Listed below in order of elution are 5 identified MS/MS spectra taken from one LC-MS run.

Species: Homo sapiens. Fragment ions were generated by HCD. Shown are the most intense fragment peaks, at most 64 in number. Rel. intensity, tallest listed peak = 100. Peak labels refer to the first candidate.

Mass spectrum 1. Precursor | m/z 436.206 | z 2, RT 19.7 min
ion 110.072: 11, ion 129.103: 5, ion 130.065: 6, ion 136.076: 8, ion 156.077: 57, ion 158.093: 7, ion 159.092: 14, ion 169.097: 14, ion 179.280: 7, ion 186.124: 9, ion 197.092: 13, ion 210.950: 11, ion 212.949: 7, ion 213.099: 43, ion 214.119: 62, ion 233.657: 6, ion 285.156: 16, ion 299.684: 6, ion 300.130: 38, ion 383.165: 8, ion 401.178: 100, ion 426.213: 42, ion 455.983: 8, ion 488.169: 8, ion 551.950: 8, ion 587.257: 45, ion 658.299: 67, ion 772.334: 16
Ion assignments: 110.072: H immonium, 156.077: y1, 159.092: W immonium, 186.124: a2, 197.092: b2-NH3, 213.099: y2, 214.119: b2, 285.156: b3, 300.130: y3, 383.165: y4-H2O, 401.178: y4, 587.257: y5, 658.299: y6, 772.334: y7
Best hit: VNAWTSGH
Match confidence: 99%
PTMs: none; Bond coverage: 7 of 7

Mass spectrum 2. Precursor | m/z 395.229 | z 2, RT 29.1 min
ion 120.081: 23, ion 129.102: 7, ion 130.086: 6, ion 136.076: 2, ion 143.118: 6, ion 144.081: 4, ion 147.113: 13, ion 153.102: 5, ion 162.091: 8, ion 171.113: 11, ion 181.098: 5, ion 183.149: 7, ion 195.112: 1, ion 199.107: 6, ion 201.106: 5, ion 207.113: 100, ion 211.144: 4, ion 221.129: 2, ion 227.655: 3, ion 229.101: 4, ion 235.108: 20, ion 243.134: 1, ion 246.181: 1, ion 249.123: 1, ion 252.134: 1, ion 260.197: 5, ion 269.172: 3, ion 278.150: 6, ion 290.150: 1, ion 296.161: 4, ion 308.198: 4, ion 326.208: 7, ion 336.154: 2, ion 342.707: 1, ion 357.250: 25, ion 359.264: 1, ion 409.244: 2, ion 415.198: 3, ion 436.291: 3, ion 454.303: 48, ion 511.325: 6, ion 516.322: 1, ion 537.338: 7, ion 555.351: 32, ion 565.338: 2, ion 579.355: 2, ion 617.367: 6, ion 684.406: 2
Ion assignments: 120.081: F immonium, 129.102: y1-H2O, 130.086: y1-NH3, 147.113: y1, 171.113: TP-CO internal, 181.098: TP-H2O internal, 183.149: PI-CO internal, 195.112: PP internal, 199.107: TP internal, 207.113: a2, 211.144: PI internal, 221.129: FT-CO internal, 227.655: y4^2, 235.108: b2, 249.123: FT internal, 260.197: y2, 269.172: y5-H2O^2, 278.150: TPP-H2O internal, 296.161: TPP internal, 308.198: PPI internal, 336.154: b3, 342.707: y6-H2O^2, 357.250: y3, 409.244: TPPI internal, 415.198: b4-H2O, 436.291: y4-H2O, 454.303: y4, 537.338: y5-H2O, 555.351: y5, 684.406: y6-H2O
Best hit: SFTPPIK
Match confidence: 99%
PTMs: none; Bond coverage: 5 of 6

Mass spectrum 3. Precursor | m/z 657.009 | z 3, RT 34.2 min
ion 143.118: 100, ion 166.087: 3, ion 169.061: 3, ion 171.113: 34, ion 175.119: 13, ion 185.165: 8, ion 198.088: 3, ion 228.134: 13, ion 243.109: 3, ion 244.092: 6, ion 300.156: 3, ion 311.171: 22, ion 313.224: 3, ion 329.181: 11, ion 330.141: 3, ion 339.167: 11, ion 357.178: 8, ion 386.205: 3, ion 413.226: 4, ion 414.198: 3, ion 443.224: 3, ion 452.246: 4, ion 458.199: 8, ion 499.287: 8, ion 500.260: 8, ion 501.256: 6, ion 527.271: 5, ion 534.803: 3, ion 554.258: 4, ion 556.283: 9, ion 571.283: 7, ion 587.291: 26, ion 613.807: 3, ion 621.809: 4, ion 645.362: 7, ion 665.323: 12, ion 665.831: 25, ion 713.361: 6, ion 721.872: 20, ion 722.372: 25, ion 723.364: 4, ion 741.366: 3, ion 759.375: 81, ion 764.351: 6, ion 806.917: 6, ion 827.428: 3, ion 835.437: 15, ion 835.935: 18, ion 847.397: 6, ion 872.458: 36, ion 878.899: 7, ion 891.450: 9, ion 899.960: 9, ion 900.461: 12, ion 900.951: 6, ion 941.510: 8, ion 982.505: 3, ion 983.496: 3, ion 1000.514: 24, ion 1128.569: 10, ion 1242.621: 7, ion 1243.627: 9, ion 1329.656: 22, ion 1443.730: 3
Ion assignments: 143.118: a2, 171.113: b2, 175.119: y1, 228.134: GGI internal, 243.109: NQ internal, 244.092: EGG internal, 300.156: b3, 329.181: a4, 330.141: SNQ internal, 339.167: b4-H2O, 357.178: b4, 386.205: a5, 413.226: y3, 414.198: b5, 443.224: ISNQ internal, 458.199: SNQQ internal, 500.260: y4, 556.283: y10-NH3^2, 587.291: y5, 621.809: y11^2, 665.323: y12^2, 713.361: y13-NH3^2, 721.872: y13^2, 722.372: y13^2+i, 741.366: y7-H2O, 759.375: y7, 806.917: y15^2, 835.437: y16^2, 835.935: y16^2+i, 872.458: y8, 891.450: y17-NH3^2, 899.960: y17^2, 900.461: y17^2+i, 982.505: y9-H2O, 983.496: y9-NH3, 1000.514: y9, 1128.569: y10, 1242.621: y11, 1243.627: y11+i, 1329.656: y12
Best hit: GIEGGIISNQQITASSTHR
Match confidence: 99%
PTMs: none; Bond coverage: 15 of 18

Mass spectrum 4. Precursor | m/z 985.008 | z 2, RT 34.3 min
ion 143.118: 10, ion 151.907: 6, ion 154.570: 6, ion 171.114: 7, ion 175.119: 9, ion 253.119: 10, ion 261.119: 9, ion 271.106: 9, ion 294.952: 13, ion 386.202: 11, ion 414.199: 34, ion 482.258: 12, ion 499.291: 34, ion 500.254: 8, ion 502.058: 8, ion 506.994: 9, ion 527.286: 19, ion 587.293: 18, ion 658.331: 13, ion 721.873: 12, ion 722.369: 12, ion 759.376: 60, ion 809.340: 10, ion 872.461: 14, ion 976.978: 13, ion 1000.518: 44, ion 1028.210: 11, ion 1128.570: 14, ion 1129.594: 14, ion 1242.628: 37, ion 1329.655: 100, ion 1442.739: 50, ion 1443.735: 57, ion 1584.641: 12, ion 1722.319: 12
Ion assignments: 143.118: a2, 171.114: b2, 175.119: y1, 386.202: a5, 414.199: b5, 499.291: a6, 500.254: y4, 527.286: b6, 587.293: y5, 658.331: y6, 721.873: y13^2, 722.369: y13^2+i, 759.376: y7, 872.461: y8, 1000.518: y9, 1128.570: y10, 1242.628: y11, 1329.655: y12, 1442.739: y13, 1443.735: y13+i
Best hit: GIEGGIISNQQITASSTHR
Match confidence: 99%
PTMs: none; Bond coverage: 13 of 18

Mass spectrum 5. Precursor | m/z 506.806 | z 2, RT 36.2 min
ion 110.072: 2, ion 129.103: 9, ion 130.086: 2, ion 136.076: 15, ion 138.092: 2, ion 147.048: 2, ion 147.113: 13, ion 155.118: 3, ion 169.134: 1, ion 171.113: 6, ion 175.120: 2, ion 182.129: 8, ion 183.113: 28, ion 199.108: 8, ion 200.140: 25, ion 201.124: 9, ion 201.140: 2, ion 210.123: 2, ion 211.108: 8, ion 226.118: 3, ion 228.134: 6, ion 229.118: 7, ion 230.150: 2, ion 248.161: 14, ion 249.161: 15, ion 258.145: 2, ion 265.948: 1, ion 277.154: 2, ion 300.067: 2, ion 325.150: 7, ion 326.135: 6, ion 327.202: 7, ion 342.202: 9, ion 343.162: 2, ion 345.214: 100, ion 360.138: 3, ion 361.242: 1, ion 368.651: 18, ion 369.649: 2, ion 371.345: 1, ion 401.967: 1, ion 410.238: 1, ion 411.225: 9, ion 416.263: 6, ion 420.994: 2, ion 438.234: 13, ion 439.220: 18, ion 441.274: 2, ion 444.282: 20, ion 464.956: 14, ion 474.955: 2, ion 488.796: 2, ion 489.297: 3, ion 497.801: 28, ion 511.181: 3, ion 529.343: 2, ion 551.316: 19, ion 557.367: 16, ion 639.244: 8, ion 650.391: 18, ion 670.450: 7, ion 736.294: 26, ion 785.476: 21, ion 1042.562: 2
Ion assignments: 129.103: y1-H2O, 130.086: y1-NH3, 147.113: y1, 171.113: PT-CO internal, 199.108: PT internal, 200.140: a2, 201.124: DL-CO internal, 210.123: b2-H2O, 211.108: b2-NH3, 228.134: b2, 229.118: DL internal, 230.150: y2-H2O, 248.161: y2, 325.150: b3-H2O, 326.135: b3-NH3, 327.202: y3-H2O, 342.202: DLL internal, 343.162: b3, 345.214: y3, 438.234: b4-H2O, 439.220: b4-NH3, 441.274: VDLL internal, 444.282: y4, 497.801: precursor-H2O^2, 551.316: b5-H2O, 557.367: y5, 650.391: b6-H2O, 670.450: y6, 785.476: y7
Best hit: QVDLLVPTK
Match confidence: 99%
PTMs: none; Bond coverage: 7 of 8